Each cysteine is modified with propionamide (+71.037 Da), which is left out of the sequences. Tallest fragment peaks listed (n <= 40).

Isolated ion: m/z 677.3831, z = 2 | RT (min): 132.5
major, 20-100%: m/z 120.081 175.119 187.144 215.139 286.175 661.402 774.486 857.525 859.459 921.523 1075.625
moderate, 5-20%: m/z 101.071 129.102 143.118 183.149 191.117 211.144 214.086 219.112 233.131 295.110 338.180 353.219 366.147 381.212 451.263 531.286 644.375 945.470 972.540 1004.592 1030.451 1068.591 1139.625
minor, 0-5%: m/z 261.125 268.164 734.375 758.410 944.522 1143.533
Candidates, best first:
  TLAFM[+15.9949]LPILYR, probability 99%
Modifications: oxidation on M5
Formula: C65H104N14O15S
Mass error: -0.7 ppm
Explained intensity: 81%
Bonds covered: 8 of 10
Protein match: RNA helicase (PANT1444_LOCUS19024, A0A7S0NE52)
Residues: 209-219
Observed mass: 1352.752 Da
Order taken from the database: T1-L2, P7-I8
Interpreted peaks: a2 at 187.144 | y5 at 661.402 | b2 at 215.139 | y6 at 774.486 | y9-CH4SO at 1075.625 | immonium F at 120.081 | y7 at 921.523 | b3 at 286.175 | y7-CH4SO at 857.525 | y1 at 175.119 | y8-CH4SO at 1004.592 | y9 at 1139.625 | AFM[+15.9949] internal at 366.147 | FM[+15.9949] internal at 295.110 | y8 at 1068.591 | LP-CO internal at 183.149 | AF-CO internal at 191.117 | M[+15.9949]L-CO internal at 233.131 | LP internal at 211.144 | y3 at 451.263 | y2 at 338.180 | AF internal at 219.112 | y5-NH3 at 644.375 | M[+15.9949]L internal at 261.125 | b3-H2O at 268.164

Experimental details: Enzyme used for proteolysis: trypsin. The data were collected using HCD fragmentation.